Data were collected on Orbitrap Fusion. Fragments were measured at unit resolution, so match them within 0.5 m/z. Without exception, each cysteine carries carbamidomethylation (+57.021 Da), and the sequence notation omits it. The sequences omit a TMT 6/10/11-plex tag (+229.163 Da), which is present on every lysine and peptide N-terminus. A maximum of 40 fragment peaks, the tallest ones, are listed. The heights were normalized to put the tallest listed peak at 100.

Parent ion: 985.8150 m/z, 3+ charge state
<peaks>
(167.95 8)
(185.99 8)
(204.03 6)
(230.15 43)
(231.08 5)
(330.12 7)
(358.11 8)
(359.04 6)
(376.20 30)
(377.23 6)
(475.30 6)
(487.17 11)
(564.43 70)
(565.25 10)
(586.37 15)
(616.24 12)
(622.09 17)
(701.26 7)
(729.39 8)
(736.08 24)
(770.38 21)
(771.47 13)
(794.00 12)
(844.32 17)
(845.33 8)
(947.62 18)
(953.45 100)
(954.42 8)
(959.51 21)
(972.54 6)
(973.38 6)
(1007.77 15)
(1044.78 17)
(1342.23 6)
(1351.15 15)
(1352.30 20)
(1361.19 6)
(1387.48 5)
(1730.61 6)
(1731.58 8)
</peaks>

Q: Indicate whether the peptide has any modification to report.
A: Yes, the peptide carries phosphorylation on S7.

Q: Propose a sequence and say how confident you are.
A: QEEIDES[+79.9663]DDDLDDKPSPIK [firm, 99%]

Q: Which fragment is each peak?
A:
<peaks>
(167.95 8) ?
(185.99 8) ?
(204.03 6) ?
(230.15 43) ?
(231.08 5) ?
(330.12 7) a1
(358.11 8) b1
(359.04 6) ?
(376.20 30) y1
(377.23 6) y1 M+1
(475.30 6) ?
(487.17 11) b2
(564.43 70) y6^2
(565.25 10) ?
(586.37 15) y3
(616.24 12) b3
(622.09 17) y7^2
(701.26 7) a4
(729.39 8) b4
(736.08 24) y9^2
(770.38 21) y5
(771.47 13) y5 M+1
(794.00 12) ?
(844.32 17) b5
(845.33 8) b5 M+1
(947.62 18) ?
(953.45 100) prec-H3PO4^3
(954.42 8) ?
(959.51 21) ?
(972.54 6) ?
(973.38 6) ?
(1007.77 15) y14-H3PO4^2
(1044.78 17) b14-H3PO4^2
(1342.23 6) ?
(1351.15 15) ?
(1352.30 20) ?
(1361.19 6) ?
(1387.48 5) b10-H3PO4
(1730.61 6) b13-H3PO4
(1731.58 8) ?
</peaks>

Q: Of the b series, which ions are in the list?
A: b1, b2, b3, b4 and b5.

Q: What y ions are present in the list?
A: y1, y3, y5, y6, y7 and y9.

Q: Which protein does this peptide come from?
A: Arf-GAP with SH3 domain, ANK repeat and PH domain-containing protein 1 (ASAP1, Q9ULH1), residues 711 to 729.

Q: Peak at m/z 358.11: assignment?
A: At m/z 358.11: b1, corresponding to the first residue (Q), charge 1+.